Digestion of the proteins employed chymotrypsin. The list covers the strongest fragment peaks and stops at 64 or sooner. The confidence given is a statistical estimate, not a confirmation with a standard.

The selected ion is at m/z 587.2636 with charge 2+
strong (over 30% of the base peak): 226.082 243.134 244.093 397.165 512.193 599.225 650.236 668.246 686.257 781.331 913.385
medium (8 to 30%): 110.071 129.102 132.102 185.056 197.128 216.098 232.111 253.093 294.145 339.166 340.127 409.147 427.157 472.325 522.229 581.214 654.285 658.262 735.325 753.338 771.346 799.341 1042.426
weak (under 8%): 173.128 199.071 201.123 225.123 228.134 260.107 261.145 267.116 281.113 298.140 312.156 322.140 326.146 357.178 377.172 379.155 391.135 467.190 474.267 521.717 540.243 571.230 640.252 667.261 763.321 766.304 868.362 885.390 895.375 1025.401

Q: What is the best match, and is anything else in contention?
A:
* C(cam)VHDSSINEL (prob. 99%)

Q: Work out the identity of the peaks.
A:
ion	m/z
immonium H	110.071
y1	132.102
int(SI-CO)	173.128
int(SI)	201.123
int(NE-CO)	216.098
int(NE-H2O)	226.082
int(IN)	228.134
a2	232.111
y2-H2O	243.134
int(NE)	244.093
int(HD)	253.093
b2	260.107
y2	261.145
int(HDS)	340.127
y3-H2O	357.178
b3-H2O	379.155
b3	397.165
int(HDSS)	427.157
b4	512.193
b9(2+)	521.717
a5	571.230
b5-H2O	581.214
b5	599.225
a6	658.262
b6-H2O	668.246
b6	686.257
a7	771.346
b7-H2O	781.331
b7	799.341
a8	885.390
b8-H2O	895.375
b8	913.385
b9-NH3	1025.401
b9	1042.426

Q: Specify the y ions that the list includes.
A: y1 and y2.